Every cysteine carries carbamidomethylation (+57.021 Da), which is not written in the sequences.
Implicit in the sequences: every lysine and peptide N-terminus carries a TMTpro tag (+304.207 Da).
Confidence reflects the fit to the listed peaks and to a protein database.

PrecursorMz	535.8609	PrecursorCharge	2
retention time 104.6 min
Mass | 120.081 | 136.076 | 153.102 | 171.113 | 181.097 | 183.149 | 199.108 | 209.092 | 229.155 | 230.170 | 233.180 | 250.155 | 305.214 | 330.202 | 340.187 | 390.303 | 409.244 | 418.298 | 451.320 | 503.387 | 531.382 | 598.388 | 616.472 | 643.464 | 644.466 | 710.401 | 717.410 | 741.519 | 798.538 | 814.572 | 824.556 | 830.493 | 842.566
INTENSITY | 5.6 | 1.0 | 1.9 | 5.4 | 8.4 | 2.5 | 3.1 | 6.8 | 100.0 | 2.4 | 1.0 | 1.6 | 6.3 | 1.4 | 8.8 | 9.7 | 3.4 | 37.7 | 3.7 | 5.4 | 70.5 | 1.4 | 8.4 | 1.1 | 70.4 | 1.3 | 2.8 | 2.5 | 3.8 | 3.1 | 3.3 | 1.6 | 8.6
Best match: LLLPTPL
P(correct): 85%
Could also be: ILLPTPL (10%)
Mass alone cannot separate the I and L versions.
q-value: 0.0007
Annotated peaks (first sequence):
  171.113 PT-CO internal
  181.097 PT-H2O internal
  199.108 PT internal
  229.155 y2+
  305.214 whole tag
  330.202 y3+
  390.303 a1+
  409.244 y4-H2O+
  418.298 b1+
  503.387 a2+
  531.382 b2+
  616.472 a3+
  644.466 b3+
  741.519 b4+
  814.572 a5+
  824.556 b5-H2O+
  842.566 b5+

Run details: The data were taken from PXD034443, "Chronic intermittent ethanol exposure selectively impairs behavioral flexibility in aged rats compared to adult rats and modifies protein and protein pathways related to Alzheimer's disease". organism=Rattus norvegicus. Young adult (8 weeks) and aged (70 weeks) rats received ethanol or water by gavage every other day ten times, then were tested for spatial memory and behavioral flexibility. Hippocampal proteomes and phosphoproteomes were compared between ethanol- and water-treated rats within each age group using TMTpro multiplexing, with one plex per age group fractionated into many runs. Conditions of this sample: material: hippocampus; time: young adult (8 weeks old at start); tmt mix: ethanol gavage and water gavage rats; fraction: 20. For digestion, trypsin was used. Source instrument: Q Exactive HF.